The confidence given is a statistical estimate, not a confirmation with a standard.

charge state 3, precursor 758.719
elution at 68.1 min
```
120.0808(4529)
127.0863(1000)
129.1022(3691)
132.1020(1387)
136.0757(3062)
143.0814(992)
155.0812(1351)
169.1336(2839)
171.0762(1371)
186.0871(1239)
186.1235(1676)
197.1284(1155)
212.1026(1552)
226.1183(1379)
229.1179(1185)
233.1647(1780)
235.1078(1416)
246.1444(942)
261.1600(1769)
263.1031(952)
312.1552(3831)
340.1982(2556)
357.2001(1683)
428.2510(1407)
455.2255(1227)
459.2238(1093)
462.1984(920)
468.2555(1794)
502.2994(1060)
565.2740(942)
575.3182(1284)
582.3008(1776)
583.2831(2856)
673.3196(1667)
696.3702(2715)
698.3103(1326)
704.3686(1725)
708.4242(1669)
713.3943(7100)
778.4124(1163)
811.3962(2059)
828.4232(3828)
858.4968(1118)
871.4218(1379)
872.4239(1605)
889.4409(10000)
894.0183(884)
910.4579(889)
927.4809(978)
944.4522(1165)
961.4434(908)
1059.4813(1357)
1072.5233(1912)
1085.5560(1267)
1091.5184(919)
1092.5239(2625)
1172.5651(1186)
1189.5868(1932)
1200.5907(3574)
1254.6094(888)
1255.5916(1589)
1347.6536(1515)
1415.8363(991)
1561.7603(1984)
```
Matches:
* GKIEFEGQPVDFVDPNKQNL (99%)
Molecular formula: C102H156N26O33
Explained intensity: 69%
Bond coverage: 13 of 19
Protein match: Carbamoyl-phosphate synthase [ammonia], mitochondrial (CPS1, P31327)
Residues: 181-200
Organism: Homo sapiens
Measured neutral mass: 2273.135 Da
Order not shown by the fragments: G1-K2, I3-E4, G7-Q8, P9-V10, P15-N16, K17-Q18
Peaks accounted for:
ion	m/z
imm(F)	120.0808
y1	132.1020
int(PV-CO)	169.1336
int(GQ)	186.0871
b2	186.1235
int(PV)	197.1284
int(PN)	212.1026
int(QP)	226.1183
y2-NH3	229.1179
int(DF-CO)	235.1078
y2	246.1444
int(DF)	263.1031
int(PVD)	312.1552
int(PNK)	340.1982
y6^2	357.2001
b4	428.2510
int(DPNK)	455.2255
int(PVDF)	459.2238
int(FEGQ)	462.1984
int(PNKQ)	468.2555
y4	502.2994
b5	575.3182
int(PNKQN)	582.3008
int(PVDFVD)	673.3196
y6-NH3	696.3702
b6	704.3686
y6	713.3943
y7-NH3	811.3962
y7	828.4232
b8-H2O	871.4218
b8-NH3	872.4239
b8	889.4409
y8-NH3	910.4579
y8	927.4809
b10	1085.5560
y10-NH3	1172.5651
y10	1189.5868
b11	1200.5907
b12	1347.6536
b14	1561.7603

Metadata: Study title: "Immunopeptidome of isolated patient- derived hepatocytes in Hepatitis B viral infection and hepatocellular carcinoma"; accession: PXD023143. The sample was taken from Homo sapiens. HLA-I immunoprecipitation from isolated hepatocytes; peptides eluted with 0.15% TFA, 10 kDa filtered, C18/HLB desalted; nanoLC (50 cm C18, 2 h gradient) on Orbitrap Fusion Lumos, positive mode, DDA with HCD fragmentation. The sample: extract: HLA-I bound peptides (immunoprecipitation). A protease was not used on the sample before the peptides were measured. Precursors were fragmented using HCD; instrument: Orbitrap Fusion Lumos.